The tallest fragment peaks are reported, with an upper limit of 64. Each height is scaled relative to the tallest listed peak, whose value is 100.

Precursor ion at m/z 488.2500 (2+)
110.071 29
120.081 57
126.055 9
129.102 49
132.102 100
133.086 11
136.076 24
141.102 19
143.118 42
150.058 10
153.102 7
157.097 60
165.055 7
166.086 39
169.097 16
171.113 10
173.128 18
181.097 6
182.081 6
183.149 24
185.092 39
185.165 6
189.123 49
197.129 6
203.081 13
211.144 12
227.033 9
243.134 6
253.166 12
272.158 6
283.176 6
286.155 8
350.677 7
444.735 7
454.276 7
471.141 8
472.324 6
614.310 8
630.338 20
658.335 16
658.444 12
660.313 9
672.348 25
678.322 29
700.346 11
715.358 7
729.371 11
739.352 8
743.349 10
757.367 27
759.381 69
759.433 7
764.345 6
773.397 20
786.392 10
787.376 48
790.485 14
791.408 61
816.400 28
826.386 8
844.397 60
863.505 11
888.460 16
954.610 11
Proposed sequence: SPLRCTEGL
Confidence: 0.99
Mods: none; Chemical formula: C40H70N12O14S; Monoisotopic mass: 974.4855 Da; Precursor error: -0.1 ppm; Matched intensity: 54%; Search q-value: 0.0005; Species: Homo sapiens; Neutral mass: 974.485 Da; Order taken from the database: C5-T6
Fragment ions: 132.102 (y1); 157.097 (a2); 171.113 (y2-H2O); 183.149 (internal-PL-CO); 185.092 (b2); 189.123 (y2); 211.144 (internal-PL); 444.735 (y8^2); 454.276 (b4); 630.338 (a6); 658.335 (b6); 660.313 (y6-H2O); 678.322 (y6); 700.346 (internal-PLRCTE); 759.381 (a7); 773.397 (y7-H2O); 787.376 (b7); 791.408 (y7); 816.400 (a8); 826.386 (b8-H2O); 844.397 (b8); 888.460 (y8)

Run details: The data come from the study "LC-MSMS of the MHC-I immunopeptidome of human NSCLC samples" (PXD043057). The sample comes from Homo sapiens. Frozen tumor tissue homogenized in CHAPS lysis buffer; MHC I complexes immunoprecipitated with W6/32 antibody beads, acid-eluted, peptides desalted on C18 stage tips; label-free nanoLC-MS/MS (C18, positive mode) on Q Exactive HF or Orbitrap Exploris 480. Sample conditions: material: lung tumor tissue; clinical group: non-small cell lung carcinoma; extract: MHC class I immunoprecipitation (W6/32), eluted peptides. Protease treatment was omitted before the peptides were measured.